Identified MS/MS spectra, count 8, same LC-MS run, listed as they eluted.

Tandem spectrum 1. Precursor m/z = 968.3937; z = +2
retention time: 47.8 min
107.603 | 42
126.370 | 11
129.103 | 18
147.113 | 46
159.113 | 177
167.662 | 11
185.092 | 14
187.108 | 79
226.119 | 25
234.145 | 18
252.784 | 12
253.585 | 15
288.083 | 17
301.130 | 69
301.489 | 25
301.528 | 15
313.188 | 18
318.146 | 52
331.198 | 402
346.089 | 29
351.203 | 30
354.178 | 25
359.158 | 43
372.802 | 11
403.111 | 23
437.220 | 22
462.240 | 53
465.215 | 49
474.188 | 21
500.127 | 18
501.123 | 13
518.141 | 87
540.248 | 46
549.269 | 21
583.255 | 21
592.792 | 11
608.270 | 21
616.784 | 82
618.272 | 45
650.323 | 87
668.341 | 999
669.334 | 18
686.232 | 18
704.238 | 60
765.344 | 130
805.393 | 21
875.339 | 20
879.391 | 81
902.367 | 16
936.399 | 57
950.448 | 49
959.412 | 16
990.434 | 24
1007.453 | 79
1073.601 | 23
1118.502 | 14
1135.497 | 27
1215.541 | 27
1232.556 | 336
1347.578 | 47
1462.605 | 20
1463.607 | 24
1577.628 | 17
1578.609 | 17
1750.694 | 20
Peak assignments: y3 at 331.20; y11 at 1232.56; a2 at 159.11; y7 at 765.34; y6 at 650.32; y11++ at 616.78; y8 at 879.39; b2 at 187.11; y9 at 1007.45; b7 at 704.24; y4 at 462.24; y12 at 1347.58; y1 at 147.11; b4 at 359.16; internal-DDD at 346.09; y11-NH3 at 1215.54; y10 at 1135.50; internal-PQQ at 354.18; b3-H2O at 226.12; y9-NH3 at 990.43; y13 13C at 1463.61; internal-GDDD at 403.11; b5 at 474.19; y5 at 549.27; y11-NH3++ at 608.27; y13 at 1462.61; y16++ at 875.34; y3-H2O at 313.19; y1-H2O at 129.10; b7-H2O at 686.23; y2 at 234.15; y14 at 1577.63; internal-GDD at 288.08; internal-PS at 185.09
Assignment: SVGDDDDPQQNDTSMPSK
Estimated probability: 99%
Next best: none

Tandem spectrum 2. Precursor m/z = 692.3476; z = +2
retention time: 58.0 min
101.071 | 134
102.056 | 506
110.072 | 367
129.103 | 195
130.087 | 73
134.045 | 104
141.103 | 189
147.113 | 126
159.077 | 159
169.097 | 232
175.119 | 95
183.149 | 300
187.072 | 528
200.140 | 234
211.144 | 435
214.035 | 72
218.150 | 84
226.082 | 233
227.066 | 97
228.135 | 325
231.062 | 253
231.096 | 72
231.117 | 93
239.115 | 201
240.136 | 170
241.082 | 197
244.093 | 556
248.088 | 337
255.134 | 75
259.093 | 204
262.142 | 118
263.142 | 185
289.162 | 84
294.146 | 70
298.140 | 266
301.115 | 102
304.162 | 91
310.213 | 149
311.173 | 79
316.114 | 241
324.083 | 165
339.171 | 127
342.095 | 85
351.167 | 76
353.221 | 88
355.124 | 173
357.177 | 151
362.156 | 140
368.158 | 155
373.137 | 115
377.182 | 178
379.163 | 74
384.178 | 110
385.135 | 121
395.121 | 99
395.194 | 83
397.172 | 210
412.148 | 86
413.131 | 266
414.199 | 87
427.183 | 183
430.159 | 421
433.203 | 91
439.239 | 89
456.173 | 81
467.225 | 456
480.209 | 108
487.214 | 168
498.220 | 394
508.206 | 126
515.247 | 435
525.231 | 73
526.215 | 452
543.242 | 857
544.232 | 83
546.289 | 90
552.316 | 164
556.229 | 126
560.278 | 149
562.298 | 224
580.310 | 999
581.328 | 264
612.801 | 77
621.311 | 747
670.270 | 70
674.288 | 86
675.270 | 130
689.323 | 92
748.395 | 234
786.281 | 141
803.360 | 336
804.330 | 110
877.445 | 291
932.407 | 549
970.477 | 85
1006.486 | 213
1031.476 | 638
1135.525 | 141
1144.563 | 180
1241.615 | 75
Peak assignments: y12++ at 621.31; y10 at 1031.48; y9 at 932.41; E immonium at 102.06; y8 at 803.36; b6 at 581.33; b10-H2O at 1006.49; y11 at 1144.56; internal-ENE-H2O at 355.12; b3 at 240.14; y6 at 560.28; internal-PLV at 310.21; b12-NH3 at 1135.53; internal-ENE at 373.14; y1 at 175.12; y7 at 689.32; b4 at 353.22; y3 at 289.16; y12-NH3++ at 612.80; y12 at 1241.62
Assignment: AAPLVENEEAAGGR
Estimated probability: 99%
Next best: none

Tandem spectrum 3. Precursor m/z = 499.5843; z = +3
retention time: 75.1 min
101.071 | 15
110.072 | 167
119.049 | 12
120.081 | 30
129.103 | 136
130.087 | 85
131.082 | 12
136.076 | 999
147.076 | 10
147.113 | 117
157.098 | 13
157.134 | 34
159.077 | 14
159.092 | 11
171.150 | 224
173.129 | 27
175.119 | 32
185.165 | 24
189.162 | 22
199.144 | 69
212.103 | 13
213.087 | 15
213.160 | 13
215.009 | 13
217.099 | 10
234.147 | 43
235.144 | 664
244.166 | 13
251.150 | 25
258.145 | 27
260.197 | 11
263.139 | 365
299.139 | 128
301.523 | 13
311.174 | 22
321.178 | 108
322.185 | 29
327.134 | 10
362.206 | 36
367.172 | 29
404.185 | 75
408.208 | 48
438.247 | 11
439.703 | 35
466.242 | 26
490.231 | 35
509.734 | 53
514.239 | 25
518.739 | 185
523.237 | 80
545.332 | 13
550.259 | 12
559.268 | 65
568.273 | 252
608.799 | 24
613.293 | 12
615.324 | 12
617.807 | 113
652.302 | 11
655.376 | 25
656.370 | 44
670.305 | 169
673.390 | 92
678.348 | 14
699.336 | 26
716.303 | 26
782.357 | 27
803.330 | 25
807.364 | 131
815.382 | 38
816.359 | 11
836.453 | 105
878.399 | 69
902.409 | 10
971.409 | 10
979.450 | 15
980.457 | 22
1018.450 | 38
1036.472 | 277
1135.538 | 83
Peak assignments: Y immonium at 136.08; a2 at 235.14; b2 at 263.14; y10 at 1036.47; y11++ at 568.27; internal-VV-CO at 171.15; y10++ at 518.74; y6 at 670.31; H immonium at 110.07; y1-H2O at 129.10; y7 at 807.36; y1 at 147.11; y12++ at 617.81; y3 at 321.18; y1-NH3 at 130.09; y11 at 1135.54; y5 at 523.24; y7++ at 404.19; y8 at 878.40; internal-VV at 199.14; y11-H2O++ at 559.27; y10-H2O++ at 509.73; y2 at 234.15; b3 at 362.21; y9++ at 490.23; y8++ at 439.70; F immonium at 120.08; internal-GTAH at 367.17; internal-VGT at 258.15; y13++ at 699.34; y12-H2O++ at 608.80; y9 at 979.45; internal-GT at 159.08; internal-VG at 157.10; internal-GT-CO at 131.08
Assignment: VYVVGTAHFSDSSK
Estimated probability: 99%
Next best: none

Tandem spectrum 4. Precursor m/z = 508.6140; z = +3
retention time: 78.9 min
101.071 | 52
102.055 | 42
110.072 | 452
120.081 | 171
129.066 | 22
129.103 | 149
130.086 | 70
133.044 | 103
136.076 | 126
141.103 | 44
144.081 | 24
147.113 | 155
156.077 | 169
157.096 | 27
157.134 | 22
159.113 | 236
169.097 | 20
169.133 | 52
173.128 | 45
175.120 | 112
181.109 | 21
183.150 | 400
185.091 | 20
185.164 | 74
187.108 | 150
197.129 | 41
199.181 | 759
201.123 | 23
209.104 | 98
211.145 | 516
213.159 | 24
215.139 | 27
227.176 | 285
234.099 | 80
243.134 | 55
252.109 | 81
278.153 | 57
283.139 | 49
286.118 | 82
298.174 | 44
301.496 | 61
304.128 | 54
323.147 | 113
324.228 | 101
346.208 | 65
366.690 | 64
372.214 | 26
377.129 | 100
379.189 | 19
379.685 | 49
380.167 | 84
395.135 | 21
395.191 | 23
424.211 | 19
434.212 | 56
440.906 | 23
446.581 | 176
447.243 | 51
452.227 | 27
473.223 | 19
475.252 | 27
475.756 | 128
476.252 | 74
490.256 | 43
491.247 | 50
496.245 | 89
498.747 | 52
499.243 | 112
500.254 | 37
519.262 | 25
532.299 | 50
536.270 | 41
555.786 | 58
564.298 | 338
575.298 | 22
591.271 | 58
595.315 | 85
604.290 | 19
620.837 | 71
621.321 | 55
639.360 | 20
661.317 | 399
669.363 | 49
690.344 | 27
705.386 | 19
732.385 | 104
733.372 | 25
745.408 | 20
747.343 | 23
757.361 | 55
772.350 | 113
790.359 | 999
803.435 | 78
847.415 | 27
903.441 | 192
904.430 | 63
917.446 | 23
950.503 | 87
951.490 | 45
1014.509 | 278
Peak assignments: H immonium at 110.07; y10++ at 564.30; y9 at 1014.51; a2 at 159.11; y12+++ at 446.58; y1 at 147.11; b2 at 187.11; y1-H2O at 129.10; internal-ANH at 323.15; y9-NH3++ at 499.24; y6 at 732.39; internal-PLL at 324.23; y4 at 496.25; y9-CH4SO at 950.50; y5 at 595.32; y11++ at 620.84; y1-NH3 at 130.09; y6++ at 366.69; y10-NH3++ at 555.79; y9-H2O++ at 498.75; y10-CH4SO++ at 532.30; internal-PAN at 283.14; y12++ at 669.36; internal-SPL at 298.17; internal-NHVT at 452.23; y8 at 917.45; y3 at 395.19; b2-H2O at 169.10
Assignment: VSPLLPANHVTM(+15.99)TK
Estimated probability: 99%
Next best: none

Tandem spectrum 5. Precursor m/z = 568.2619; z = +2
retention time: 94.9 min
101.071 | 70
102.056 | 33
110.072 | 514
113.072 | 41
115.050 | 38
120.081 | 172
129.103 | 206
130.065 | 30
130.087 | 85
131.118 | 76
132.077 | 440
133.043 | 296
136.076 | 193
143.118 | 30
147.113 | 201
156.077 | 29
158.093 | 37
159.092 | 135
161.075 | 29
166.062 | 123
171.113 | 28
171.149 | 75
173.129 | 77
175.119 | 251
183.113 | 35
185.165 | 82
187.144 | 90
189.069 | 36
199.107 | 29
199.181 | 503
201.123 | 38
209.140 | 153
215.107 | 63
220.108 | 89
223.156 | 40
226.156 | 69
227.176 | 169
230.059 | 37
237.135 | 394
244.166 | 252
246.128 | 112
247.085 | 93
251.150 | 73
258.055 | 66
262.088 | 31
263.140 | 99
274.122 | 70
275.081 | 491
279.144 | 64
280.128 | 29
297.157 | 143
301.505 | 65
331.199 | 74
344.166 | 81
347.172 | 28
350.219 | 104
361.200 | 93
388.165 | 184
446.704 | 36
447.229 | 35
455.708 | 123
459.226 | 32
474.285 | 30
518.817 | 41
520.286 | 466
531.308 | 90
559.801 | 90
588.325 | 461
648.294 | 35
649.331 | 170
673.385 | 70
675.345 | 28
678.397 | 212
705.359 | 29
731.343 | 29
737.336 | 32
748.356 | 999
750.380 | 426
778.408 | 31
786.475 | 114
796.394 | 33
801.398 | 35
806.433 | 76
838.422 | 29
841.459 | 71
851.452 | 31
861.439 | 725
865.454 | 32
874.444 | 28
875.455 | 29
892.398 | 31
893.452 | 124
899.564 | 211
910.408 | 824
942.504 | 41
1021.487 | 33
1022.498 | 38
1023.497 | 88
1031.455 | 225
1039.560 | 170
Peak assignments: y6 at 748.36; y7 at 861.44; b2 at 275.08; y5 at 588.33; C(cam) immonium at 133.04; y1 at 175.12; b3 at 388.17; W immonium at 159.09; a2 at 247.09; y2 at 361.20; y4 at 531.31; b2-NH3 at 258.06; y1-NH3 at 158.09; y3 at 474.29
Assignment: NC(+57.02)LC(+57.02)GGLWR
Estimated probability: 99%
Next best: none

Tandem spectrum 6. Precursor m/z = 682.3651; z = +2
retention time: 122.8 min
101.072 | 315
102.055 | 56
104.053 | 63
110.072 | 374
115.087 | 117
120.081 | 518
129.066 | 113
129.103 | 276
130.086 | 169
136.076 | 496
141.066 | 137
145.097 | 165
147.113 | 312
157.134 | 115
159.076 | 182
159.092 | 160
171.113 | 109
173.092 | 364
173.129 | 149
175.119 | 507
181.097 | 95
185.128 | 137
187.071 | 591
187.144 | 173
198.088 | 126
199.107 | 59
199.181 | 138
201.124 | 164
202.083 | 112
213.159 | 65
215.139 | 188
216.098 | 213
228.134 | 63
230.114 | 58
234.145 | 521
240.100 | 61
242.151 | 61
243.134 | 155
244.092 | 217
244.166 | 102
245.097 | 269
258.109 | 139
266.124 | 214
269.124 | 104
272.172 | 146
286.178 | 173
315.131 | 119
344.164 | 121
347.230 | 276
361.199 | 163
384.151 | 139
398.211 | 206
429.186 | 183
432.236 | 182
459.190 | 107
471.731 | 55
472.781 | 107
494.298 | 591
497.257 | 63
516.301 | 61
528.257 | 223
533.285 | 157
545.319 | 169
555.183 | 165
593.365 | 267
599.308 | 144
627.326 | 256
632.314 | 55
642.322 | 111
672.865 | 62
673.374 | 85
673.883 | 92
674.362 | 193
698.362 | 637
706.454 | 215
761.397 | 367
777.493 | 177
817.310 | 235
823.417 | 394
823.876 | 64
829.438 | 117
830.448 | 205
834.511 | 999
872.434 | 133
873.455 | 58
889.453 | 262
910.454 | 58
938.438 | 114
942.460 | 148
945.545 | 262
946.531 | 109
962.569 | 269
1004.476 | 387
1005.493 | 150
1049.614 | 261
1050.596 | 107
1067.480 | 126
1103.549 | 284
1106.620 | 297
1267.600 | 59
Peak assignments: y8 at 834.51; b2 at 187.07; y4 at 494.30; y2 at 234.15; F immonium at 120.08; Q immonium at 101.07; y1 at 147.11; y11 at 1106.62; y1-H2O at 129.10; y3 at 347.23; y9 at 962.57; y5 at 593.37; y9-NH3 at 945.55; internal-DAG at 244.09; y6 at 706.45; internal-AGS at 216.10; a2 at 159.08; y7 at 777.49; y1-NH3 at 130.09; b5-H2O at 384.15; b3 at 258.11; internal-AGS-H2O at 198.09; b4 at 315.13; y9-H2O++ at 472.78; y10-H2O++ at 516.30; b3-H2O at 240.10; internal-GAL at 242.15; a3 at 230.11
Assignment: ADAGSQGALVFLSK
Estimated probability: 99%
Next best: none

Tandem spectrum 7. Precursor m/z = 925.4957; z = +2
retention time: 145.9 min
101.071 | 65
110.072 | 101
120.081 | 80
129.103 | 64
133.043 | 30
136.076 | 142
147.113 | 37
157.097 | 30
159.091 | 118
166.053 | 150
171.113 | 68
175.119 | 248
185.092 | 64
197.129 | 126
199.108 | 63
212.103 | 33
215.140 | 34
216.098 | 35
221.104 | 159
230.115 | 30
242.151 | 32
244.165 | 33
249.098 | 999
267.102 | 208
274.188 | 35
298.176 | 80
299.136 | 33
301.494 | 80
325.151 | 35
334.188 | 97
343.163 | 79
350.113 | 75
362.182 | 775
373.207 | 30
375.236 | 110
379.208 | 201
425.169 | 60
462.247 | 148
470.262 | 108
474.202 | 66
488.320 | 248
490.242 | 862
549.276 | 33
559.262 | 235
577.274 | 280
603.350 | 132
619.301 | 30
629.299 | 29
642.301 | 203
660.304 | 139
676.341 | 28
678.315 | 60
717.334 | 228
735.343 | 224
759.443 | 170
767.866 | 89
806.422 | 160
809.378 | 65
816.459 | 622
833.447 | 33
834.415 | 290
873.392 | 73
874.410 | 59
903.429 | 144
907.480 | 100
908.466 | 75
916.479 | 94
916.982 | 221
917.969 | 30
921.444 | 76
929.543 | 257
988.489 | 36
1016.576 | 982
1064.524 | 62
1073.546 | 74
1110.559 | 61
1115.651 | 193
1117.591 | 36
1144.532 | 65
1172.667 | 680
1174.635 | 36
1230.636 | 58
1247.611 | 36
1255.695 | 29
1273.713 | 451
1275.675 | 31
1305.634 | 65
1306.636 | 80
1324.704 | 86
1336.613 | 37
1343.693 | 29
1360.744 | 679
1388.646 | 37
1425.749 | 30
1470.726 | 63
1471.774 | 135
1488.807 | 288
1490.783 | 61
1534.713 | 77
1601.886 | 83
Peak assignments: b2 at 249.10; y10 at 1016.58; b4 at 490.24; b3 at 362.18; y12 at 1172.67; y14 at 1360.74; y8 at 816.46; y13 at 1273.71; b8 at 834.42; y15 at 1488.81; b5 at 577.27; y9 at 929.54; y1 at 175.12; y4 at 488.32; b5-H2O at 559.26; b7-H2O at 717.33; b7 at 735.34; parent-NH3++ at 916.98; internal-HLQ at 379.21; y11 at 1115.65; y7 at 759.44; a8 at 806.42; a2 at 221.10; a4 at 462.25; b9-H2O at 903.43; y15-NH3 at 1471.77; y5 at 603.35; internal-LT-H2O at 197.13; y3 at 375.24; H immonium at 110.07; a3 at 334.19; y16 at 1601.89; b9 at 921.44; b11-H2O at 1073.55; internal-LG at 171.11; Q immonium at 101.07; internal-GV-CO at 129.10; b6 at 678.32; y2 at 274.19; internal-QS at 216.10; internal-LT at 215.14; a5 at 549.28; internal-LQ at 242.15; internal-GV at 157.10; y13-H2O at 1255.70
Assignment: (-17.03)-QHLQSTGVSLGGVDLTVR
Estimated probability: 99%
Next best: none

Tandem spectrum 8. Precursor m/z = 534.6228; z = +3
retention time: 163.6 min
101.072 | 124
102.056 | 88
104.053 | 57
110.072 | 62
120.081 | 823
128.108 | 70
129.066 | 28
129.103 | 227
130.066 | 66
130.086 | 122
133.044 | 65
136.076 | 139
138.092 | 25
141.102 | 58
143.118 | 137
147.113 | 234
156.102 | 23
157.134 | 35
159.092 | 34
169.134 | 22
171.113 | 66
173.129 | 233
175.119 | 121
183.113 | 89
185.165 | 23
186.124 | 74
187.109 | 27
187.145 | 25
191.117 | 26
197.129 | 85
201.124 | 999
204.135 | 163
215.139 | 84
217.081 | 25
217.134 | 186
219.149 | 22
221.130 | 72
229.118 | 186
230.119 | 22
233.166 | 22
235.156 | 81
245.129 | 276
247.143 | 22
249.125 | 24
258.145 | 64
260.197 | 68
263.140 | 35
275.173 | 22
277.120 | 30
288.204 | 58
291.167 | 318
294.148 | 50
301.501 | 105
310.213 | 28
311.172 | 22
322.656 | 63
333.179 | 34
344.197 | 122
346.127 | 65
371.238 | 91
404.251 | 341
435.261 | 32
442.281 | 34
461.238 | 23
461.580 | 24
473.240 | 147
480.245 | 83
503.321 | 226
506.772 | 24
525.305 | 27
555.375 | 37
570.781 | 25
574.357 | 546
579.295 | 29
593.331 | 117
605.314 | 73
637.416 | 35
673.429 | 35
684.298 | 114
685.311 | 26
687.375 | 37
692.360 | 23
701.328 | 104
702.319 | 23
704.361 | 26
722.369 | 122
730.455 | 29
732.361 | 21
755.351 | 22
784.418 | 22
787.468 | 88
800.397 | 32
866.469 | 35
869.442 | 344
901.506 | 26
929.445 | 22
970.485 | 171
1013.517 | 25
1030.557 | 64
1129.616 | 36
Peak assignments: a2 at 201.12; F immonium at 120.08; y6 at 574.36; y4 at 404.25; y3 at 291.17; internal-PF at 245.13; y1 at 147.11; y1-H2O at 129.10; y5 at 503.32; internal-PF-CO at 217.13; b2 at 229.12; y2 at 204.14; b4 at 473.24; internal-VA-CO at 143.12; y1-NH3 at 130.09; internal-PFV at 344.20; E immonium at 102.06; y9 at 787.47; y2-H2O at 186.12; internal-VA at 171.11; internal-LSG at 258.15; y11 at 1030.56; y14++ at 687.38; y12 at 1129.62; y7 at 673.43; y8 at 730.46; y2-NH3 at 187.11; y10 at 901.51; y11-NH3 at 1013.52; y11-H2O++ at 506.77; internal-FV at 247.14; internal-FV-CO at 219.15; b9 at 929.45
Assignment: DLPFVENGGVAVLSGK
Estimated probability: 99%
Next best: none
Likely interfering peptide: VTFELFADK (2+, m/z 535.28): y3 at 333.18; y4 at 480.25; y5 at 593.33; y6 at 722.37; y7 at 869.44; y8 at 970.49

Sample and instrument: A survey of the proteomes of about 100 taxonomically diverse organisms from all kingdoms of life (bacteria, archaea, protists, fungi, plants, animals), measured with one standardized workflow using a microstructured chromatography column. Eukaryotic digests were split into 8 high-pH reversed-phase fractions, while prokaryotes were measured as single runs. The data are used to compare proteome composition across species and to train peptide property prediction. Sample details: organism: Gallus gallus; fraction: high-pH fraction 7. Proteins were subjected to digestion with trypsin. Acquired on Q Exactive with HCD.